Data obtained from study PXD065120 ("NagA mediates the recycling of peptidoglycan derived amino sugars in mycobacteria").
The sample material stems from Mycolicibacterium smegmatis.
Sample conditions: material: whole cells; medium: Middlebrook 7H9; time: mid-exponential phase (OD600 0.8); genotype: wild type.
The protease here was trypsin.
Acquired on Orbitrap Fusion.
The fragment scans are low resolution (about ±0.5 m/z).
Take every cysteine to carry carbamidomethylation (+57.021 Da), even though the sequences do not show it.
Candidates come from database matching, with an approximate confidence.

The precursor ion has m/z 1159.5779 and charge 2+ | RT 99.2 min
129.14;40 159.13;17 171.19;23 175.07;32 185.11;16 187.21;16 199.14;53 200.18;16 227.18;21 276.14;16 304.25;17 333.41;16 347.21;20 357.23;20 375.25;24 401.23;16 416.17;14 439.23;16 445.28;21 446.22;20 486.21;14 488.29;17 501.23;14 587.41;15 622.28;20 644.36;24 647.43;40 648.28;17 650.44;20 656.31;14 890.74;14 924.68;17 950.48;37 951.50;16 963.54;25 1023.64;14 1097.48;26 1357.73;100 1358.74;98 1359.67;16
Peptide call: VVIFGAGM(+15.99)GLPYFSTDTTAAQR
Probability correct: 90%
PTMs: oxidation on M8
Formula: C104H160N26O32S
Backbone bonds with an ion: 9 of 21
Measured neutral mass: 2317.141 Da
Identified fragments: 175.07 [y1+]; 445.28 [y4+]; 647.43 [y6+]; 950.48 [y9+]; 1097.48 [y10+]; 1357.73 [y12+]; 199.14 [b2+]; 587.41 [b6+]; 644.36 [b7+]; 357.23 [y3-NH3+]; 171.19 [a2+]; 488.29 [a5+]; 648.28 [y6+ M+1]; 951.50 [y9+ M+1]; 1358.74 [y12+ M+1]